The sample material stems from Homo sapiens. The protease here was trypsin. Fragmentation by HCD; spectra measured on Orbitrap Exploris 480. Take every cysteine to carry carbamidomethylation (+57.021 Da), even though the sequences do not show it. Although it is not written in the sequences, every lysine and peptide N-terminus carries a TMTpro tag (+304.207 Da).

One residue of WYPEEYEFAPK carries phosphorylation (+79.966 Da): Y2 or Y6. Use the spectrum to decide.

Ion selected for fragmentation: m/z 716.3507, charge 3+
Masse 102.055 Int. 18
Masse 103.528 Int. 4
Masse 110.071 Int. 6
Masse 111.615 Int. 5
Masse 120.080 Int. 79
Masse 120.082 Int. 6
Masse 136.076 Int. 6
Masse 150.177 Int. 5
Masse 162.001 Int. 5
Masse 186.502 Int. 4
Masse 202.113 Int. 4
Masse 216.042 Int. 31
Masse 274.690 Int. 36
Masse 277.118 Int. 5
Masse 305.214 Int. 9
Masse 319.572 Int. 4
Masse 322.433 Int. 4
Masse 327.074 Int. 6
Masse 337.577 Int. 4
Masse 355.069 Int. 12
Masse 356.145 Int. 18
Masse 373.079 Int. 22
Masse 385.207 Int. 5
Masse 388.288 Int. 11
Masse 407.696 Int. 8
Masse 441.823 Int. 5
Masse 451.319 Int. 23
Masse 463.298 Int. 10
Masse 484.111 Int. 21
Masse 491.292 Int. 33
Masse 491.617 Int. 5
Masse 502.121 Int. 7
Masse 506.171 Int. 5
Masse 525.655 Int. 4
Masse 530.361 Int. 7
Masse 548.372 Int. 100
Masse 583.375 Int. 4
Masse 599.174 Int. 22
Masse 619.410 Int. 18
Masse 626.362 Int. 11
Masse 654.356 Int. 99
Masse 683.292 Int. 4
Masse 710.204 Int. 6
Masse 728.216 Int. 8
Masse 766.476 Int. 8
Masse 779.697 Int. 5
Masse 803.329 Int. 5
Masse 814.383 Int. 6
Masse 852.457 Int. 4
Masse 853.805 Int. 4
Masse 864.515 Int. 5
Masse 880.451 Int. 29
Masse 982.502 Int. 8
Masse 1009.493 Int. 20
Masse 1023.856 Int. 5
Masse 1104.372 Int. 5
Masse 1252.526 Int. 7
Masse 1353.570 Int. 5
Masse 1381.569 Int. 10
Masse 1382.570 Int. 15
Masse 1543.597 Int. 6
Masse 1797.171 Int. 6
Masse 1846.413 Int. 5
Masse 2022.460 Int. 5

Putting the modification on Y6 matches b2 at 654.356, b4 at 880.451 and b5 at 1009.493; putting it on Y2 does not. The site is Y6, that is, WYPEEY[+79.9663]EFAPK.

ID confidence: near certain, 99%
Labelled peaks: 451.319: y1 +K | 548.372: y2 +P | 274.690: y2++ | 619.410: y3 +A | 766.476: y4 +F | 491.292: b1 +W | 654.356: b2 +Y | 880.451: b4 +PE | 1009.493: b5 +E | 1252.526: b6 +Y[+79.9663] | 1381.569: b7 +E | 530.361: y2-H2O | 463.298: a1 | 626.362: a2 | 852.457: a4 | 1353.570: a7 | 277.118: int. EF | 355.069: int. EY[+79.9663]-H2O | 356.145: int. PEE | 373.079: int. EY[+79.9663] | 484.111: int. EEY[+79.9663]-H2O | 502.121: int. EEY[+79.9663] | 599.174: int. PEEY[+79.9663] | 728.216: int. PEEY[+79.9663]E | 102.055: Imm-E | 120.080: Imm-F | 136.076: Imm-Y | 216.042: Imm-Y(ph) | 305.214: whole tag | 1382.570: b7 M+1